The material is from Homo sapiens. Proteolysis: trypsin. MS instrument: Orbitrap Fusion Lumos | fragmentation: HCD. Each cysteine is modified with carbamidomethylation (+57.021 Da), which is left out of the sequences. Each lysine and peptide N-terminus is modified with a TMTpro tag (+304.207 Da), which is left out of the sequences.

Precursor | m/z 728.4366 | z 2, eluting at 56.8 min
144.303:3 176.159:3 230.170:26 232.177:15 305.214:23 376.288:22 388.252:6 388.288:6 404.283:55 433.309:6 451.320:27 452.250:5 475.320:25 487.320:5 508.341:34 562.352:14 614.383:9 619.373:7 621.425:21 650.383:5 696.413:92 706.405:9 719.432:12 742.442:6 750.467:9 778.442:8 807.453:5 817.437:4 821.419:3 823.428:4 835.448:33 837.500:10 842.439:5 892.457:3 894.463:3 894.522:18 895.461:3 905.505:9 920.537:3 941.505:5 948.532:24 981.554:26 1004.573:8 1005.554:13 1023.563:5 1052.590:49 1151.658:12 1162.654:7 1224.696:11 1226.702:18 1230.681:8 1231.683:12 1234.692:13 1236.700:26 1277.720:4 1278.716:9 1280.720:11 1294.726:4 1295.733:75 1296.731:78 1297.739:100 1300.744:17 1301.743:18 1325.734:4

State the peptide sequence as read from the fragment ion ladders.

The precursor at m/z 728.4366, charge 2+, has a neutral mass of 1454.859 Da.

Stepping through the y ions from the C-terminus, beginning from water plus a proton (19.018):
y1 451.320: +432.302 = K(+304.21)
y2 508.341: +57.021 = G
y3 621.425: +113.084 = L/I
y4 750.467: +129.042 = E
y5 837.500: +87.033 = S
y6 894.522: +57.022 = G
y7 981.554: +87.032 = S
y8 1052.590: +71.036 = A
Delta mass, final y ion to intact peptide (MH+): 403.28 = V with the terminal +304.21

b series | from N-terminus | start H+ (1.007):
b1 404.283: +403.276 = V with the terminal +304.21
b2 475.320: +71.037 = A
b3 562.352: +87.032 = S
b4 619.373: +57.021 = G
b5 706.405: +87.032 = S
b6 835.448: +129.043 = E
b7 948.532: +113.084 = L/I
b8 1005.554: +57.022 = G
What is left from the last b ion to MH+ less water: 432.30 = K(+304.21)

Assigned peptide VASGSELGK, theoretical mass 1454.859 Da. Telling L from I takes more than these masses.

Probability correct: 99%
Assignments: b1 at 404.283; y8 at 1052.590; y2 at 508.341; b6 at 835.448; y1 at 451.320; y7 at 981.554; b2 at 475.320; b7 at 948.532; whole tag at 305.214; a1 at 376.288; y3 at 621.425; y6 at 894.522; b3 at 562.352; b8 at 1005.554; precursor-H2O(2+) at 719.432; y5 at 837.500; y4 at 750.467; b5 at 706.405; b4 at 619.373; y1-H2O at 433.309; a6 at 807.453; b6-H2O at 817.437; a7 at 920.537